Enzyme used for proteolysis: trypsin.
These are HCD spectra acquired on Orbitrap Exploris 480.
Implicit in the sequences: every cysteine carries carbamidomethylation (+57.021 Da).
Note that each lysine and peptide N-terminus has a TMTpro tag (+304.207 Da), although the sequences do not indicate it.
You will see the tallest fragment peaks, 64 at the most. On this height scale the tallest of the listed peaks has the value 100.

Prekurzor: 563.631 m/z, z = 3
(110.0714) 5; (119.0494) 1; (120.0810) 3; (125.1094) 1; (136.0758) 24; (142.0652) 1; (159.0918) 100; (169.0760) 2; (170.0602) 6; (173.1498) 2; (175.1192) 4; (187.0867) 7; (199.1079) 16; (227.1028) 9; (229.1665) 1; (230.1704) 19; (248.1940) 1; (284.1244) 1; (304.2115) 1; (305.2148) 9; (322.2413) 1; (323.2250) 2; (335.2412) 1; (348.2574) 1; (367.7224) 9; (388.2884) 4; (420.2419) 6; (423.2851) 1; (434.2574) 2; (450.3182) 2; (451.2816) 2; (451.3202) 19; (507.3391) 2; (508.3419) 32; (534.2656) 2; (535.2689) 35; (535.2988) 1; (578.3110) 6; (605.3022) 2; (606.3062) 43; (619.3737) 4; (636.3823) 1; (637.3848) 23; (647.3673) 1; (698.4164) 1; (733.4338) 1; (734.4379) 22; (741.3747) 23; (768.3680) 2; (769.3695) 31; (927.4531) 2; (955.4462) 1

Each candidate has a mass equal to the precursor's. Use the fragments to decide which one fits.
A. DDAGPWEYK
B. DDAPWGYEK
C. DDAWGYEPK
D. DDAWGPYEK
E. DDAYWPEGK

Candidate E, DDAYWPEGK.

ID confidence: confident, 99%
Fragment assignments: immonium Y at 136.08, immonium W at 159.09, int PE-CO at 199.11, int PE at 227.10, int PEG at 284.12, whole tag at 305.21, y4^2 at 367.72, b1 at 420.24, y1 at 451.32, y2 at 508.34, b2 at 535.27, a3 at 578.31, b3 at 606.31, y3-H2O at 619.37, y3 at 637.38, y4 at 734.44, a4 at 741.37, b4 at 769.37, a5 at 927.45, b5 at 955.45